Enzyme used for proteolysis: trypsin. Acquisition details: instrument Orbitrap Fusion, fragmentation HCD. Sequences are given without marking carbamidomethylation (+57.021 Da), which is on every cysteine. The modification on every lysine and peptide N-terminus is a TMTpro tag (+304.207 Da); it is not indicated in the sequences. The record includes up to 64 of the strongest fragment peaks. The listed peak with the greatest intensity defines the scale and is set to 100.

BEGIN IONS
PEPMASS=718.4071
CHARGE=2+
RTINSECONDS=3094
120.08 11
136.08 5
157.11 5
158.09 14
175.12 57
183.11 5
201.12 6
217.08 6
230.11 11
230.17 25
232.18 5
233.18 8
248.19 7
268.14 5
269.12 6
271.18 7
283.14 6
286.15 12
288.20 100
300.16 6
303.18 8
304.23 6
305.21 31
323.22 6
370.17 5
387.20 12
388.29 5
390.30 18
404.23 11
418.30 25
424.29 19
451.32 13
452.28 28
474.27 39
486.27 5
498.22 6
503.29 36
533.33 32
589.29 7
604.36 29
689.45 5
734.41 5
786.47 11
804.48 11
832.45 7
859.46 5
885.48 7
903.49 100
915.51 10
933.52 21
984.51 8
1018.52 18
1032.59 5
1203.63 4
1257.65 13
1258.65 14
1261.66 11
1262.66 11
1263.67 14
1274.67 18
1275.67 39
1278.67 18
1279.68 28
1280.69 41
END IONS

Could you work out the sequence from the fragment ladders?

The 2+ precursor at m/z 718.4071 corresponds to a neutral mass of 1434.800 Da.

Beginning at water plus a proton (19.018), read the y ions from the C-terminus:
y1 175.12: +156.10 = R
y2 303.18: +128.06 = Q
y3 404.23: +101.05 = T
y4 503.29: +99.06 = V
y? 832.45: +329.16 = an open gap
y? 903.49: +71.04 = A
y? 1018.52: +115.03 = D
From: last y ion; to: whole peptide (MH+); difference: 417.29 = L/I with the terminal +304.21

b ladder, starting at 1.007 for a proton, read from the N-terminus:
b1 418.30: +417.29 = L/I with the terminal +304.21
b2 533.33: +115.03 = D
b3 604.36: +71.03 = A
b5 804.48: +200.12 = a gap that may be L/I + S, or T + V (this step gives no order)
b6 933.52: +129.04 = E
b7 1032.59: +99.07 = V
Between the last b ion and the whole peptide (MH+ - H2O): 385.21 = an open gap

Partial sequence: LDA<200.12>EVTQR. Each L may be isoleucine.

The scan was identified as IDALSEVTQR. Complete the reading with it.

Gap 200.12 -> LS (200.116)
The whole peptide comes to 1434.800 Da, against 1434.800 measured.

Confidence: 0.99
Fragment assignments:
y1-H2O: 157.11
y1-NH3: 158.09
y1: 175.12
int. LS-H2O: 183.11
int. LS: 201.12
int. SE: 217.08
int. TQ: 230.11
y2-NH3: 286.15
int. DAL: 300.16
y2: 303.18
tag ion: 305.21
y3-NH3: 387.20
a1: 390.30
y3: 404.23
b1: 418.30
y4-NH3: 486.27
y4: 503.29
b2: 533.33
b3: 604.36
b5-H2O: 786.47
b5: 804.48
y7: 832.45
y8-H2O: 885.48
y8: 903.49
b6-H2O: 915.51
b6: 933.52
y9: 1018.52
b7: 1032.59